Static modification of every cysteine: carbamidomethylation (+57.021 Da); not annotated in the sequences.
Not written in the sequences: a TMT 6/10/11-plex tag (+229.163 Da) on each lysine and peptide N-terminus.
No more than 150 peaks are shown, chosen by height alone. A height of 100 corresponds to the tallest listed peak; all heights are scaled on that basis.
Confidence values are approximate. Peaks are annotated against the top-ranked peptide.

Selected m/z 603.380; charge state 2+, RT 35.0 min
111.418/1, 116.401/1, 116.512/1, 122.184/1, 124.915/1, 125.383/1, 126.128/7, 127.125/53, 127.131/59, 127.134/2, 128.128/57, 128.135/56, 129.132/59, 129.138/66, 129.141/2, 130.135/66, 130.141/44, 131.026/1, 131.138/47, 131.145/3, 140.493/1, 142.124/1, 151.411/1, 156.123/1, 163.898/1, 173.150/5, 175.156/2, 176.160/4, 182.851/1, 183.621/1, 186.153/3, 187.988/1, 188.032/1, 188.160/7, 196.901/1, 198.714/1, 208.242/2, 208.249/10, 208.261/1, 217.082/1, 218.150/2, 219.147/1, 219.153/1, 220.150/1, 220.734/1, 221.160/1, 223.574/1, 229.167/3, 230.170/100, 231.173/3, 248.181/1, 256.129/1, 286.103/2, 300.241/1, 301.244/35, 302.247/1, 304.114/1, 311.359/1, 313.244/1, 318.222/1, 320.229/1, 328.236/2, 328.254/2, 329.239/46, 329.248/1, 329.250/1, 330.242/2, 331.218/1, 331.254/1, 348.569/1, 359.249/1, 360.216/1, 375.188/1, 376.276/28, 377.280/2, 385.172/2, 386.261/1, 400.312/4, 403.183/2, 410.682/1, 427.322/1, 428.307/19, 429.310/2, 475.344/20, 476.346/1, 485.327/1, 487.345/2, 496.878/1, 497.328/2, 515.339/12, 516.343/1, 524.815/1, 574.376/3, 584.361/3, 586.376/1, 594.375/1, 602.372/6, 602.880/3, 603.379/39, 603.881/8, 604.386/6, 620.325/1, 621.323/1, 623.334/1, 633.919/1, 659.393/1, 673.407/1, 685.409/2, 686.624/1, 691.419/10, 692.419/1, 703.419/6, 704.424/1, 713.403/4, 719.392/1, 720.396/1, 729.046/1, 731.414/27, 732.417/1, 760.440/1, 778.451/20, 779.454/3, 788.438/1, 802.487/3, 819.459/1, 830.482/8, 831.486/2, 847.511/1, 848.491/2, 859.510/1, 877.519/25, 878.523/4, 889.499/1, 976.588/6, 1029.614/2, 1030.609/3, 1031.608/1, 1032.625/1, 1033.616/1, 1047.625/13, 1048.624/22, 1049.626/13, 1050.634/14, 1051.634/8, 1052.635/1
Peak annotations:
  126.13 reporter
  127.13 reporter
  127.13 reporter
  127.13 reporter
  128.13 reporter
  128.14 reporter
  129.13 reporter
  129.14 reporter
  129.14 reporter
  130.14 reporter
  130.14 reporter
  131.14 reporter
  131.15 reporter
  217.08 internal SE
  230.17 tag ion
  231.17 tag ion iso1
  286.10 internal SSE-H2O
  301.24 a1
  302.25 a1 iso1
  304.11 internal SSE
  329.24 b1
  330.24 b1 iso1
  359.25 y1-NH3
  376.28 y1
  377.28 y1 iso1
  400.31 a2
  403.18 internal VSSE
  428.31 b2
  429.31 b2 iso1
  475.34 y2
  476.35 y2 iso1
  487.35 a3
  497.33 b3-H2O
  515.34 b3
  516.34 b3 iso1
  584.36 b4-H2O
  586.38 y3-H2O
  594.38 precursor-H2O^2
  603.38 precursor^2
  603.88 precursor^2 iso1
  604.39 precursor^2 iso2
  673.41 y4-H2O
  691.42 y4
  692.42 y4 iso1
  703.42 a5
  704.42 a5 iso1
  713.40 b5-H2O
  731.41 b5
  732.42 b5 iso1
  760.44 y5-H2O
  778.45 y5
  779.45 y5 iso1
  802.49 a6
  830.48 b6
  831.49 b6 iso1
  859.51 y6-H2O
  877.52 y6
  878.52 y6 iso1
Possible identities:
- VVSSEVK - 99%
Chemical formula: C48[13C]8H98N10[15N]2O16
Matched intensity: 83%
Bond coverage: 5 of 6
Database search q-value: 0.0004
Protein: Keratin, type I cytoskeletal 20 (KRT20, P35900)
Residues whose order the peaks leave open: S4-E5

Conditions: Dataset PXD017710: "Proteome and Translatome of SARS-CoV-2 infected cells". Sample: Homo sapiens. Sample details: run type: fraction series; material: cells; fraction: 4. Proteins were cut into peptides with trypsin. Measured on Q Exactive HF (HCD).